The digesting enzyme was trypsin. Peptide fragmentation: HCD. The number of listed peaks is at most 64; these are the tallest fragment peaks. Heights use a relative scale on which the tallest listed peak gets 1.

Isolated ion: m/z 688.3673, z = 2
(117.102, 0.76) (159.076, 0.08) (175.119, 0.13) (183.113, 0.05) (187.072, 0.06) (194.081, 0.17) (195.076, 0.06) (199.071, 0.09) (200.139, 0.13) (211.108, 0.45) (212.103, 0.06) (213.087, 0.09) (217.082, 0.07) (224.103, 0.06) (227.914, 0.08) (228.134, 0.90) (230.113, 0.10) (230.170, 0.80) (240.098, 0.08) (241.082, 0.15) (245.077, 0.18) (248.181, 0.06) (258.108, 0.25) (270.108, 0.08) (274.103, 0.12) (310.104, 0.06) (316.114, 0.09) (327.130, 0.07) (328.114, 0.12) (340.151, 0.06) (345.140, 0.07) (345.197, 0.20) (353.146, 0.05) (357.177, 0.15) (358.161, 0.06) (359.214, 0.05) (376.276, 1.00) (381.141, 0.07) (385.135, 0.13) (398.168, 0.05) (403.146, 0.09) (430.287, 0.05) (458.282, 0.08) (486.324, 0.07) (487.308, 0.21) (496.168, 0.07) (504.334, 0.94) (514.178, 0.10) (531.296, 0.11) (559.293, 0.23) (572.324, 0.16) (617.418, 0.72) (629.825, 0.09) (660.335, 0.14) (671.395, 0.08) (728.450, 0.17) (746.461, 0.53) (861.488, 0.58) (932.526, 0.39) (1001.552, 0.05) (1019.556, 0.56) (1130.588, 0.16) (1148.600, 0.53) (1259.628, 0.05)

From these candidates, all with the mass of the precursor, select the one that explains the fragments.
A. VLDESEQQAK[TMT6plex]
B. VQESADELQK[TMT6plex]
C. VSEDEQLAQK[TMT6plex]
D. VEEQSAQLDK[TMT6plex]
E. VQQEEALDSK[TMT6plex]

B = VQESADELQK[TMT6plex]. b and y ions with a match: 1 for A, 10 for B, 2 for C, 2 for D and 3 for E.

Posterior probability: 99%
Annotated peaks: 159.076 SA internal; 187.072 AD internal; 199.071 ES-H2O internal; 200.139 a2; 211.108 b2-NH3; 217.082 ES internal; 228.134 b2; 230.113 QE-CO internal; 230.170 whole tag; 240.098 QE-H2O internal; 245.077 DE internal; 258.108 QE internal; 274.103 SAD internal; 316.114 ADE internal; 327.130 QES-H2O internal; 340.151 b3-NH3; 345.140 QES internal; 357.177 b3; 358.161 DEL internal; 376.276 y1; 403.146 ESAD internal; 486.324 y2-H2O; 487.308 y2-NH3; 504.334 y2; 617.418 y3; 629.825 y9-H2O(2+); 728.450 y4-H2O; 746.461 y4; 861.488 y5; 932.526 y6; 1001.552 y7-H2O; 1019.556 y7; 1130.588 y8-H2O; 1148.600 y8; 1259.628 y9-NH3